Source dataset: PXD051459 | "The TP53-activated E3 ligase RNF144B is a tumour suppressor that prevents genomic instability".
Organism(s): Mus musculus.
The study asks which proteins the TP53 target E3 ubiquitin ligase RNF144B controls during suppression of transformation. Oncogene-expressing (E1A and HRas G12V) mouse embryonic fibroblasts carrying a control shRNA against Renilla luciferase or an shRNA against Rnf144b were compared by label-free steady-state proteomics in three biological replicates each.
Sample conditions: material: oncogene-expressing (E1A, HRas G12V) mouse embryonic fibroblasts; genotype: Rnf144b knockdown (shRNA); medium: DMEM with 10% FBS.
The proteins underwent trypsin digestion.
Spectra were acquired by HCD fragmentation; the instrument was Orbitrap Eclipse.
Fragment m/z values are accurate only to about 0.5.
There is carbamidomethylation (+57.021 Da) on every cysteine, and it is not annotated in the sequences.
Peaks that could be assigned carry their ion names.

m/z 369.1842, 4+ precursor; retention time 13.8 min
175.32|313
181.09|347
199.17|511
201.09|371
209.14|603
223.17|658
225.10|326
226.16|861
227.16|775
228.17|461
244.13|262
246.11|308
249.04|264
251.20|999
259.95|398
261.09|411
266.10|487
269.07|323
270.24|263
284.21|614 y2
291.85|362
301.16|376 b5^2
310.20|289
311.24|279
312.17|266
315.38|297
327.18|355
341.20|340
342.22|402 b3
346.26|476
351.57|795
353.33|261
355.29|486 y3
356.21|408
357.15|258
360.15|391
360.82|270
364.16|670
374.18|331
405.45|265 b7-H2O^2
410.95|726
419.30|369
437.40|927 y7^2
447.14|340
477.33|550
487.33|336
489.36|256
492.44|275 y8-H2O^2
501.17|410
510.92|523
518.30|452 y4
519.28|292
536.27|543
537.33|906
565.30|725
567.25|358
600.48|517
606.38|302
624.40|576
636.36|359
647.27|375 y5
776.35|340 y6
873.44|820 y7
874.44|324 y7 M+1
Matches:
1. VQNMKPEEYAHK, probability 99%
Elemental formula: C64H100N18O20S | Matched intensity: 20% | Bond coverage: 7 of 11 | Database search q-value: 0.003 | Observed mass: 1472.708 Da | Order taken from the database: V1-N3, M4-K5, H11-K12